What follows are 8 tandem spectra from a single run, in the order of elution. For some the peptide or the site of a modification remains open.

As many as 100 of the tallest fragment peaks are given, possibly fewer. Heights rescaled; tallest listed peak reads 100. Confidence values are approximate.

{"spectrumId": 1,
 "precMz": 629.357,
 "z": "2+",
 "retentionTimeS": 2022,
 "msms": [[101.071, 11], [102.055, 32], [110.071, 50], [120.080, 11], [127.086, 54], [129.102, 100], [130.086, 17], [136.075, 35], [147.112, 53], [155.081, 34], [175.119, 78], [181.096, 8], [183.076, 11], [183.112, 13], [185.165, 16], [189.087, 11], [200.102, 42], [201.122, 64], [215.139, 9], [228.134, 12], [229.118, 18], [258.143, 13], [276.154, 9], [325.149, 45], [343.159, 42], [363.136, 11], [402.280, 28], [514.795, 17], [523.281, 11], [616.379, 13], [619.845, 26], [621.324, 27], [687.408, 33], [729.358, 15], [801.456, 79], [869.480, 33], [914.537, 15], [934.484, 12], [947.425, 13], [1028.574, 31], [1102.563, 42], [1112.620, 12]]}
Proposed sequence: EVNLNAEALKR at M+1, 0.99
Modifications: none
Theoretical neutral mass: 1255.6884 Da
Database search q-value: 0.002
Source protein: V-type proton ATPase subunit a (100116803, A0A7M7H6T3)
Neutral mass: 1256.699 Da (M+1 peak)
Fragment ions: a1 = 102.055 | y1 = 175.119 | a2 = 201.122 | int(NL) = 228.134 | b2 = 229.118 | b3-H2O = 325.149 | b3 = 343.159 | y9^2 = 514.795 | y5 = 616.379 | parent-H2O^2 = 619.845 | y6 = 687.408 | y7 = 801.456 | y8 = 914.537 | y9 = 1028.574

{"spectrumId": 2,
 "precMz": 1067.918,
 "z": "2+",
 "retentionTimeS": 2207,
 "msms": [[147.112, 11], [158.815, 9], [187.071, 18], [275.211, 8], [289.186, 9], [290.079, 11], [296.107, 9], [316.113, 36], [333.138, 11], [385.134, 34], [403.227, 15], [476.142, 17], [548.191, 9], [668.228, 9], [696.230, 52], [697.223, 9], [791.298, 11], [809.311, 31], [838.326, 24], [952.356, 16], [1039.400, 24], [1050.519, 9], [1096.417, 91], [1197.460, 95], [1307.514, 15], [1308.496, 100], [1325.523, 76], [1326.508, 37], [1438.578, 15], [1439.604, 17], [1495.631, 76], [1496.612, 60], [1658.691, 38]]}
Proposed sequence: DAEC(cam)YGIQTGSNC(cam)C(cam)DNAAK at M+1, 0.99
Modifications: carbamidomethylation on C4, carbamidomethylation on C13 and carbamidomethylation on C14
Theoretical neutral mass: 2132.8198 Da
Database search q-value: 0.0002
Source protein: Uncharacterized protein (A0A7M7HBD0)
Neutral mass: 2133.821 Da (M+1 peak)
Fragment ions: y1 = 147.112 | b2 = 187.071 | y3 = 289.186 | int(EC(cam)) = 290.079 | b3 = 316.113 | y4 = 403.227 | b4 = 476.142 | b6 = 696.230 | b7-H2O = 791.298 | b7 = 809.311 | y7 = 838.326 | y8 = 952.356 | y9 = 1039.400 | y10 = 1096.417 | y11 = 1197.460 | y12-H2O = 1307.514 | y12-NH3 = 1308.496 | y12 = 1325.523 | y13 = 1438.578 | y14 = 1495.631 | y15 = 1658.691

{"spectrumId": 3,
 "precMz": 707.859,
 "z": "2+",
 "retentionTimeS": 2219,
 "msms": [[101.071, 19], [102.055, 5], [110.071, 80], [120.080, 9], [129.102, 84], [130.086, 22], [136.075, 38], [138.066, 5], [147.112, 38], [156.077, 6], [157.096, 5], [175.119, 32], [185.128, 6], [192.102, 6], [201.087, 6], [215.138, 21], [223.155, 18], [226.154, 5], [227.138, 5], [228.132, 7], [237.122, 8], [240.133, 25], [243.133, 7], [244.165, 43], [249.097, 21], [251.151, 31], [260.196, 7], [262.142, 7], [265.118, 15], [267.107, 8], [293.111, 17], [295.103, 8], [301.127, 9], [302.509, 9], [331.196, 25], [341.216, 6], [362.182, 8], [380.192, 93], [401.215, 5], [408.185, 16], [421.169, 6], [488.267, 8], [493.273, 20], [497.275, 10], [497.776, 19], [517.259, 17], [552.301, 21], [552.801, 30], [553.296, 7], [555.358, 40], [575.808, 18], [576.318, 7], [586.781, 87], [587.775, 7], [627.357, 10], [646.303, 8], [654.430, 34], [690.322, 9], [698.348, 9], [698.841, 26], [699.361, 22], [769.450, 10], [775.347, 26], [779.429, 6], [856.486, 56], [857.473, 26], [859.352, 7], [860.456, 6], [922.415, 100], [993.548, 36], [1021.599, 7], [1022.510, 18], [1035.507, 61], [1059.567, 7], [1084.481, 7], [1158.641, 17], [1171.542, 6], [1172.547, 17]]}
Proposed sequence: YEQHSDVPLGIR at M+1, 0.99
Modifications: none
Theoretical neutral mass: 1412.7048 Da
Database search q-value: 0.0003
Neutral mass: 1413.703 Da (M+1 peak)
Fragment ions: immonium Q = 101.071 | immonium E = 102.055 | immonium H = 110.071 | immonium Y = 136.075 | y1 = 175.119 | a2 = 265.118 | b2 = 293.111 | b3 = 421.169 | y9-H2O^2 = 488.267 | y9^2 = 497.275 | y9^2+i = 497.776 | y10-H2O^2 = 552.301 | y10-H2O^2+i = 552.801 | y5 = 555.358 | y6 = 654.430 | parent-H2O^2 = 698.348 | parent-NH3^2 = 698.841 | y7 = 769.450 | y8 = 856.486 | b7 = 859.352 | y9 = 993.548

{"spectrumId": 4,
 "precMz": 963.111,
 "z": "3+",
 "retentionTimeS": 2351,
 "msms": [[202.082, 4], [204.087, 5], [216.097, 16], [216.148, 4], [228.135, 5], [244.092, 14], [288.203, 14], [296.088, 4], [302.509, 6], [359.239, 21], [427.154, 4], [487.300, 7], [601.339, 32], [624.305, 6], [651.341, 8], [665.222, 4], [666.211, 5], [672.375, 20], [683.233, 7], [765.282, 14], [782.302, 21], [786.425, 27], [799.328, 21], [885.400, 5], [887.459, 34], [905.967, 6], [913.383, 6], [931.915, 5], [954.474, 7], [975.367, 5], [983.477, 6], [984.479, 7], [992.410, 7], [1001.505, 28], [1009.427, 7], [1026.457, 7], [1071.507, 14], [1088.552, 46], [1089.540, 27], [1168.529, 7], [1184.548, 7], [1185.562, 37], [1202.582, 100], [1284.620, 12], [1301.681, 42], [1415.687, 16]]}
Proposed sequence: NENGNGNVNLNDNTNVNSNTNANQALR at M+2, 0.95
Modifications: none
Theoretical neutral mass: 2884.3044 Da
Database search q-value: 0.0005
Source protein: Uncharacterized protein (100123094, A0A7M7GFD3)
Neutral mass: 2886.311 Da (M+2 peak)
Fragment ions: int(NS) = 202.082 | a2 = 216.097 | int(NL) = 228.135 | b2 = 244.092 | y2 = 288.203 | y3 = 359.239 | y4 = 487.300 | y5 = 601.339 | y12^2 = 651.341 | y6 = 672.375 | b7-NH3 = 683.233 | b8-NH3 = 782.302 | y7 = 786.425 | b8 = 799.328 | y8 = 887.459 | b9 = 913.383 | y9-NH3 = 984.479 | y9 = 1001.505 | b10-NH3 = 1009.427 | b10 = 1026.457 | y10-NH3 = 1071.507 | y10 = 1088.552 | y11-NH3 = 1185.562 | y11 = 1202.582 | y12-NH3 = 1284.620 | y12 = 1301.681 | y13 = 1415.687

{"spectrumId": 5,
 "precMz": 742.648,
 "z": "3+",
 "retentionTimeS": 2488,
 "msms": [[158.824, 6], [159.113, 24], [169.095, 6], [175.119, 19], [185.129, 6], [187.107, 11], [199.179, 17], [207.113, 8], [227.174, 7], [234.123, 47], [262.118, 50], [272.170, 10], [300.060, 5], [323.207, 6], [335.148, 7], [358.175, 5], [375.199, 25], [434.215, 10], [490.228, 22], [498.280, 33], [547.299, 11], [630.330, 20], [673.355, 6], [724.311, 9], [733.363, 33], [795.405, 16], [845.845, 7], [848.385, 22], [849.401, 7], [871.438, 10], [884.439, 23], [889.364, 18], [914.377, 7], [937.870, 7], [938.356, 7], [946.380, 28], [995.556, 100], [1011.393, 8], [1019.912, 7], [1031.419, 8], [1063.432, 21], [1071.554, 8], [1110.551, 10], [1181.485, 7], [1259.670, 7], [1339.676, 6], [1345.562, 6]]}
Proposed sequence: VSFNSNEEHDAM(ox)DGELVC(cam)R at M+1, 0.99
Modifications: oxidation on M12 and carbamidomethylation on C18
Theoretical neutral mass: 2223.9161 Da
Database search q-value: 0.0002
Source protein: Importin N-terminal domain-containing protein (100122978, A0A7M7M790)
Neutral mass: 2224.922 Da (M+1 peak)
Fragment ions: a2 = 159.113 | b2-H2O = 169.095 | y1 = 175.119 | b2 = 187.107 | y2 = 335.148 | y6-H2O^2 = 358.175 | y3 = 434.215 | y4 = 547.299 | y12^2 = 724.311 | y6 = 733.363 | y14^2 = 845.845 | y7 = 848.385 | y15^2 = 889.364 | y16-CH4SO^2 = 914.377 | y16-NH3^2 = 937.870 | y16^2 = 946.380 | y17-NH3^2 = 1011.393 | y17^2 = 1019.912 | y18^2 = 1063.432 | y10 = 1181.485

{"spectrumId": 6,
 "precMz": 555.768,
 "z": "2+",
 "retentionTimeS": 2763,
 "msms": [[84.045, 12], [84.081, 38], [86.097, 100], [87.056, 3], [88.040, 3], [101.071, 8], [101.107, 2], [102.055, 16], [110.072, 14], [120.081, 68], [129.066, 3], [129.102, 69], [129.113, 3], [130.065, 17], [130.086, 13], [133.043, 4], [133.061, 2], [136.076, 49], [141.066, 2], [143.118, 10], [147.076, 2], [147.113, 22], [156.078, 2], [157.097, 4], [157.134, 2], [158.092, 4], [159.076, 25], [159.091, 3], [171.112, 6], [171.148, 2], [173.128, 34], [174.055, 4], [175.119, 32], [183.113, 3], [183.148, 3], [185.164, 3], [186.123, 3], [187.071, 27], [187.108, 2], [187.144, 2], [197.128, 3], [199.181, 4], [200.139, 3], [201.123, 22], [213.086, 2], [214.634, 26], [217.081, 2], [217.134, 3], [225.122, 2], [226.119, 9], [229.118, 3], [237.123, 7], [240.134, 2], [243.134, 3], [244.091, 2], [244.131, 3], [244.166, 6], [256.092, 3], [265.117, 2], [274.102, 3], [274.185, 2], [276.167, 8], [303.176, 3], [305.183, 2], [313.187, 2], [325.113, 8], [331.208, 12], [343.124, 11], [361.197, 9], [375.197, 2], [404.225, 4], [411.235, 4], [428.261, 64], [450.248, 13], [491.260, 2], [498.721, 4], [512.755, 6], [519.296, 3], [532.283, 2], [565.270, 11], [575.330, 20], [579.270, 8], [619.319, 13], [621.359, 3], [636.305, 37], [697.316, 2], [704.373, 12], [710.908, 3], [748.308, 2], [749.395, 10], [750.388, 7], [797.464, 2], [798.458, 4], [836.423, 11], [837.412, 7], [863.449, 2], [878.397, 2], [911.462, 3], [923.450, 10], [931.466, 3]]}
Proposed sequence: DASSIADFQR at M+1, 0.99
Modifications: none
Theoretical neutral mass: 1108.5149 Da
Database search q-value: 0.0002
Source protein: Uncharacterized protein (100678319, A0A7M7GG05)
Neutral mass: 1109.521 Da (M+1 peak)
Fragment ions: immonium Q-NH3 = 84.045 | immonium L/I = 86.097 | a1 = 88.040 | immonium Q = 101.071 | immonium F = 120.081 | immonium R = 129.113 | y1-NH3 = 158.092 | a2 = 159.076 | y1 = 175.119 | b2 = 187.071 | b3-H2O = 256.092 | b3 = 274.102 | y2 = 303.176 | b4-H2O = 343.124 | y6^2 = 375.197 | y3 = 450.248 | y4 = 565.270 | y5 = 636.305 | y6 = 749.395 | y7 = 836.423 | y8 = 923.450

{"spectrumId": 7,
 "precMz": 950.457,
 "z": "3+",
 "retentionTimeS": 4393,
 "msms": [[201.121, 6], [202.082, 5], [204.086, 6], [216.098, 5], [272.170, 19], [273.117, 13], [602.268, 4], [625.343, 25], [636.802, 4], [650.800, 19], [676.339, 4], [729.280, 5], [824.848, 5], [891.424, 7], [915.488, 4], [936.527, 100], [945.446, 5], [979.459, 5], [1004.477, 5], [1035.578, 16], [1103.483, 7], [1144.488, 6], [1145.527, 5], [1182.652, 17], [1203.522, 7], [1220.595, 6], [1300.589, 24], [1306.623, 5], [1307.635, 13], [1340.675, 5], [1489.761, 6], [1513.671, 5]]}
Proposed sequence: MQHM(ox)GQVFQAGGAGSYFVPTLPQPQR at M+1, 0.40; M(ox)QHMGQVFQAGGAGSYFVPTLPQPQR at M+1, 0.40; something unlisted, 0.20
Same sequence; the site is what is uncertain.
Source protein: Polyadenylate-binding protein (100113726, A0A7M7J6Q0)
Neutral mass: 2848.349 Da (M+1 peak)
Fragment ions (best match): int(AGS) = 216.098 | int(GAGS) = 273.117 | y5 = 625.343 | b6 = 729.280 | b16-H2O^2 = 824.848 | y8 = 936.527 | y9 = 1035.578 | b9 = 1103.483 | y10 = 1182.652 | y13 = 1489.761

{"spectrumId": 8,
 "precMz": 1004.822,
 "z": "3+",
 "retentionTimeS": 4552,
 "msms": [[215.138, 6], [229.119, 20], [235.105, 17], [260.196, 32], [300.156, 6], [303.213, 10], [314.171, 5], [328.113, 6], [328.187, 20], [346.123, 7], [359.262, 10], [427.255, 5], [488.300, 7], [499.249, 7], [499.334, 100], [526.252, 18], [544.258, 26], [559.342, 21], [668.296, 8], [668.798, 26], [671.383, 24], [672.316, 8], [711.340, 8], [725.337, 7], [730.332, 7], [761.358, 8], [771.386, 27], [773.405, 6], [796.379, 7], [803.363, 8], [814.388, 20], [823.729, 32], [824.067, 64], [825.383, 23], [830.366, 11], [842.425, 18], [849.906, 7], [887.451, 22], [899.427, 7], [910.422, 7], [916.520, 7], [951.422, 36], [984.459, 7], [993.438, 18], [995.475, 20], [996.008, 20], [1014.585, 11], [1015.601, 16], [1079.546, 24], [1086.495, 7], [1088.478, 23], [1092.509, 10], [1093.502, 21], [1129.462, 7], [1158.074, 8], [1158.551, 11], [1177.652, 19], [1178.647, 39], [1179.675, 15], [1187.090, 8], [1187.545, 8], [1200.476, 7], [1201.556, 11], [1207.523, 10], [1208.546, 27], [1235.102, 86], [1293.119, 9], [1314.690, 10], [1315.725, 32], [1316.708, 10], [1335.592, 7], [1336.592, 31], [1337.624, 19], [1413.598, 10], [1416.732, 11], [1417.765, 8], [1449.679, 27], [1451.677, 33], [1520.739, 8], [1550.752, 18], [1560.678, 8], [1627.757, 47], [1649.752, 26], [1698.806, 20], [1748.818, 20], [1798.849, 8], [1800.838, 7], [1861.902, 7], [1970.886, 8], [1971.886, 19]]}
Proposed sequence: VVETDPGPFC(cam)IVAPETVIHC(triox)EGDPVKR, 0.40; something unlisted, 0.60
Neutral mass: 3011.444 Da
Fragment ions: y2 = 303.213 | int(ETD-H2O) = 328.113 | b3 = 328.187 | int(ETD) = 346.123 | y4 = 499.334 | b5-H2O = 526.252 | b5 = 544.258 | y6 = 671.383 | int(PGPFC(cam)I) = 672.316 | y14^2 = 814.388 | y15^2 = 849.906 | y16^2 = 899.427 | y8 = 951.422 | y9 = 1088.478 | y20^2 = 1158.074 | y10 = 1201.556 | y22^2 = 1235.102 | y14 = 1627.757 | y15 = 1698.806

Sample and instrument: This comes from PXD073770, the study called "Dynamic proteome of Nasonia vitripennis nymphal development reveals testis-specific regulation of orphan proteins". Sample origin: Nasonia vitripennis. Digest: trypsin. Source instrument: Q Exactive HF.